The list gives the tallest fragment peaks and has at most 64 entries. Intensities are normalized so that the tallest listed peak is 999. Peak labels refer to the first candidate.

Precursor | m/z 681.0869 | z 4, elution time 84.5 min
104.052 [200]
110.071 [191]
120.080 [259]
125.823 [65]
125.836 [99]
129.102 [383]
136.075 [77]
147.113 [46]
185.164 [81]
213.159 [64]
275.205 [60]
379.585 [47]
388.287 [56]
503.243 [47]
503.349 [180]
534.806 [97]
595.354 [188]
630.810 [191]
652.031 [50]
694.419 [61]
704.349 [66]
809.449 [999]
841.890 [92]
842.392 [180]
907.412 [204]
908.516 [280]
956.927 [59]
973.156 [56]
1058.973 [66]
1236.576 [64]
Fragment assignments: immonium M at 104.052; immonium H at 110.071; immonium F at 120.080; y1-H2O at 129.102; y1 at 147.113; a2 at 185.164; b2 at 213.159; y2 at 275.205; y3 at 388.287; b5 at 595.354; y10^2 at 630.810; b6 at 694.419; y11^2 at 704.349; b7 at 809.449; y14^2 at 841.890; y14^2 M+1 at 842.392; y15^2 at 907.412; b8 at 908.516
Proposed sequence: LVRPEVDVMCTAFHDNEETFLKK, 99%
Molecular formula: C120H189N31O37S2
Monoisotopic mass: 2720.3302 Da
Cleavages seen: 11 of 22
Order taken from the database: L1-V2, R3-E5, C10-A12, H14-F20

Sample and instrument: Species in the dataset: Mycobacterium tuberculosis and Homo sapiens. Conditions of this sample: extract: FASP tryptic digest. The peptides come from proteins digested with trypsin. Run on Q Exactive, fragmented with HCD.